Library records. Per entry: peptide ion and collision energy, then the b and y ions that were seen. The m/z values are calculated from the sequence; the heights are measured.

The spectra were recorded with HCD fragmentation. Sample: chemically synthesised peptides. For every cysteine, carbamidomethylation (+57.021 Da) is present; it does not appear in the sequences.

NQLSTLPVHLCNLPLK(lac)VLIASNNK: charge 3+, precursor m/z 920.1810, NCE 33
147.1128 = 7 <y1> / 243.1088 = 100 <b2> / 261.1557 = 16 <y2> / 356.1928 = 35 <b3> / 375.1987 = 11 <y3> / 462.2307 = 29 <y4>
533.2678 = 45 <y5> / 634.8823 = 7 <y11++> / 646.3519 = 21 <y6> / 748.4457 = 9 <y13++> / 759.4359 = 29 <y7> / 858.5043 = 22 <y8>
1058.6205 = 13 <y9> / 1268.7572 = 33 <y11>

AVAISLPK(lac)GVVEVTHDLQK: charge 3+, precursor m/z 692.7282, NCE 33
147.1128 = 7 <y1> / 171.1128 = 36 <b2> / 242.1499 = 31 <b3> / 275.1714 = 3 <y2> / 320.6743 = 1 <y5++> / 355.2340 = 2 <b4>
388.2554 = 4 <y3> / 442.2660 = 4 <b5> / 455.2738 = 1 <b9++> / 503.2824 = 3 <y4> / 640.3413 = 7 <y5> / 712.8908 = 5 <y12++>
741.3890 = 11 <y6> / 761.4172 = 100 <y13++> / 817.9592 = 13 <y14++> / 840.4574 = 5 <y7> / 861.4753 = 4 <y15++> / 918.0173 = 2 <y16++>
953.5358 = 3 <y17++> / 969.5000 = 11 <y8> / 1068.5684 = 16 <y9> / 1167.6368 = 4 <y10> / 1224.6583 = 26 <y11> / 1424.7744 = 5 <y12>
1521.8271 = 18 <y13>

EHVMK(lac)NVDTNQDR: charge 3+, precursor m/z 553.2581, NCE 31
175.1190 = 25 <y1> / 209.6059 = 1 <y3++> / 266.6273 = 2 <y4++> / 267.1088 = 24 <b2> / 290.1459 = 9 <y2> / 317.1512 = 4 <y5++>
349.1705 = 11 <b5++> / 366.1772 = 36 <b3> / 406.1920 = 10 <b6++> / 418.2045 = 17 <y3> / 455.7262 = 4 <b7++> / 497.2177 = 16 <b4>
532.2474 = 27 <y4> / 563.7635 = 1 <b9++> / 581.2784 = 2 <y9++> / 633.2951 = 47 <y5> / 697.3338 = 21 <b5> / 748.3220 = 100 <y6>
811.3767 = 28 <b6> / 847.3904 = 11 <y7> / 910.4451 = 3 <b7> / 961.4333 = 4 <y8> / 1025.4720 = 1 <b8> / 1126.5198 = 1 <b9>

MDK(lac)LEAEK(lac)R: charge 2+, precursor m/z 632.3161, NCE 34
175.1190 = 76 <y1> / 247.0747 = 6 <b2> / 375.2350 = 30 <y2> / 445.2022 = 2 <b7++> / 447.1908 = 53 <b3> / 504.2776 = 15 <y3>
509.2824 = 5 <y7++> / 560.2748 = 4 <b4> / 575.3148 = 45 <y4> / 704.3574 = 100 <y5> / 817.4414 = 82 <y6> / 1017.5575 = 24 <y7>
1132.5845 = 20 <y8>

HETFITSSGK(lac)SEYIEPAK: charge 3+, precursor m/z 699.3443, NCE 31
147.1128 = 97 <y1> / 218.1499 = 36 <y2> / 267.1088 = 16 <b2> / 314.6581 = 5 <b5++> / 315.2027 = 100 <y3> / 365.1819 = 10 <b6++>
368.1565 = 14 <b3> / 444.2453 = 37 <y4> / 452.2140 = 3 <b8++> / 515.2249 = 57 <b4> / 557.3293 = 13 <y5> / 568.7953 = 3 <y9++>
597.3060 = 13 <y10++> / 628.3090 = 62 <b5> / 720.3926 = 19 <y6> / 729.3566 = 24 <b6> / 816.3887 = 4 <b7> / 826.8937 = 3 <b14++>
849.4352 = 9 <y7> / 891.4150 = 1 <b15++> / 936.4673 = 50 <y8> / 960.4421 = 3 <b9> / 1136.5834 = 9 <y9> / 1193.6049 = 8 <y10>
1280.6368 = 85 <y11> / 1367.6689 = 3 <y12> / 1539.6962 = 1 <b13>

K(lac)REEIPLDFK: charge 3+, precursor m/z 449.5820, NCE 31
147.1128 = 15 <y1> / 243.6372 = 1 <b3++> / 294.1812 = 32 <y2> / 308.1585 = 16 <b4++> / 310.1761 = 29 <y5++> / 357.2245 = 3 <b2>
364.7005 = 1 <b5++> / 409.2082 = 12 <y3> / 413.2269 = 1 <b6++> / 486.2671 = 8 <b3> / 522.2922 = 14 <y4> / 527.2824 = 1 <b8++>
615.3097 = 100 <b4> / 619.3450 = 57 <y5> / 728.3937 = 16 <b5>

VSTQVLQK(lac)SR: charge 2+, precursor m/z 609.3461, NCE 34
175.1190 = 20 <y1> / 187.1077 = 10 <b2> / 262.1510 = 12 <y2> / 288.1554 = 2 <b3> / 416.2140 = 13 <b4> / 462.2671 = 24 <y3>
515.2824 = 2 <b5> / 590.3256 = 45 <y4> / 703.4097 = 100 <y5> / 802.4781 = 74 <y6> / 930.5367 = 27 <y7> / 1031.5844 = 18 <y8>
1118.6165 = 15 <y9>

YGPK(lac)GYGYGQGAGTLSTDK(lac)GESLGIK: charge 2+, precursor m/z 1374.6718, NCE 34
147.1128 = 46 <y1> / 221.0921 = 13 <b2> / 260.1969 = 20 <y2> / 317.2183 = 74 <y3> / 318.1448 = 18 <b3> / 430.3024 = 48 <y4>
517.3344 = 66 <y5> / 518.2609 = 42 <b4> / 575.2824 = 50 <b5> / 646.3770 = 18 <y6> / 703.3985 = 59 <y7> / 738.3457 = 19 <b6>
795.3672 = 23 <b7> / 903.5146 = 100 <y8> / 923.4182 = 20 <b18++> / 1018.5415 = 23 <y9> / 1119.5892 = 29 <y10> / 1206.6212 = 46 <y11>
1319.7053 = 24 <y12> / 1420.7529 = 15 <y13> / 1477.7744 = 26 <y14> / 1605.8330 = 38 <y16> / 1790.9131 = 20 <y18>

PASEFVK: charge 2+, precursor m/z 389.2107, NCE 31
147.1128 = 61 <y1> / 169.0972 = 33 <b2> / 246.1812 = 15 <y2> / 256.1292 = 8 <b3> / 385.1718 = 16 <b4> / 393.2496 = 12 <y3>
522.2922 = 5 <y4> / 532.2402 = 26 <b5> / 609.3243 = 66 <y5> / 631.3086 = 2 <b6> / 680.3614 = 100 <y6>

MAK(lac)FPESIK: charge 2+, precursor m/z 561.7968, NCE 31
147.1128 = 63 <y1> / 203.0849 = 27 <b2> / 260.1969 = 11 <y2> / 287.1658 = 1 <y5++> / 347.2289 = 23 <y3> / 403.2010 = 77 <b3>
432.2020 = 9 <b7++> / 460.7580 = 23 <y7++> / 476.2715 = 4 <y4> / 496.2766 = 8 <y8++> / 550.2694 = 5 <b4> / 573.3243 = 100 <y5>
720.3926 = 77 <y6> / 863.3968 = 1 <b7> / 920.5088 = 32 <y7> / 991.5459 = 22 <y8>

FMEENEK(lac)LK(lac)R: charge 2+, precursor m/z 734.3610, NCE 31
175.1190 = 71 <y1> / 279.1162 = 53 <b2> / 375.2350 = 39 <y2> / 408.1588 = 20 <b3> / 409.2425 = 1 <y5++> / 488.3191 = 44 <y3>
537.2014 = 7 <b4> / 595.3066 = 4 <y8++> / 660.8268 = 4 <y9++> / 688.4352 = 51 <y4> / 780.2869 = 3 <b6> / 817.4778 = 26 <y5>
931.5207 = 59 <y6> / 980.4030 = 2 <b7> / 1060.5634 = 70 <y7> / 1189.6060 = 100 <y8> / 1320.6464 = 11 <y9>

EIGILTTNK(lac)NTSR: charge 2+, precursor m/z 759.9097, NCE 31
175.1190 = 17 <y1> / 243.1339 = 20 <b2> / 262.1510 = 7 <y2> / 300.1554 = 52 <b3> / 363.1987 = 9 <y3> / 413.2395 = 24 <b4>
446.7278 = 1 <y7++> / 477.2416 = 11 <y4> / 497.2516 = 4 <y8++> / 526.3235 = 4 <b5> / 553.7936 = 4 <y9++> / 610.3357 = 1 <y10++>
629.3379 = 1 <b11++> / 677.3577 = 10 <y5> / 695.3884 = 1 <y12++> / 728.4189 = 1 <b7> / 791.4006 = 21 <y6> / 842.4618 = 1 <b8>
892.4483 = 43 <y7> / 993.4960 = 100 <y8> / 1042.5779 = 1 <b9> / 1106.5801 = 90 <y9> / 1219.6641 = 4 <y10> / 1276.6855 = 25 <y11>